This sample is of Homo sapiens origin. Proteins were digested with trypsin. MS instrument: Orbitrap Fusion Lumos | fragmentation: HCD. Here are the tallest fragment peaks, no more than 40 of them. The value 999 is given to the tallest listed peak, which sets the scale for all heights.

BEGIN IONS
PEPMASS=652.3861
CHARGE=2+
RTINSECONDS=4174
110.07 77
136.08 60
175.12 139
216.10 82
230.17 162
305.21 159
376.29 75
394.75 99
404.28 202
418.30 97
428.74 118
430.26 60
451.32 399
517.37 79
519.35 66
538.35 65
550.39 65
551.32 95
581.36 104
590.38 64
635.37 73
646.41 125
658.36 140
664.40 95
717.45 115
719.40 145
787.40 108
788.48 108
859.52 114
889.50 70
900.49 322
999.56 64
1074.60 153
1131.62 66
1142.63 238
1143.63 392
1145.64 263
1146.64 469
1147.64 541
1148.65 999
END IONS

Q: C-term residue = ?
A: It is arginine (R).

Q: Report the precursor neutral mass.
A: With 1.00728 as the proton mass, (m/z − 1.00728) × 2 = 1302.758 Da.

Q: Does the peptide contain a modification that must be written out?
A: Yes, report a TMTpro tag on the N-terminus.

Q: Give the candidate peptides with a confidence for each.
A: (tmtpro)-VLEAAAQAAR (almost certain)

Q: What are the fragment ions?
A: 900.49 -> y9+, 404.28 -> b1+, 305.21 -> whole tag, 658.36 -> y7+, 175.12 -> y1+, 646.41 -> b3+, 717.45 -> b4+, 859.52 -> b6+, 788.48 -> b5+, 787.40 -> y8+, 517.37 -> b2+, 376.29 -> a1+

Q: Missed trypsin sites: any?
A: There are none.

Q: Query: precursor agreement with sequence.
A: Against the calculated m/z of 652.3863, the error is -0.3 ppm.

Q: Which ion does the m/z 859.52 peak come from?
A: Peak at m/z 859.52, assigned b6+: the first 6 residues (VLEAAA), charge 1+.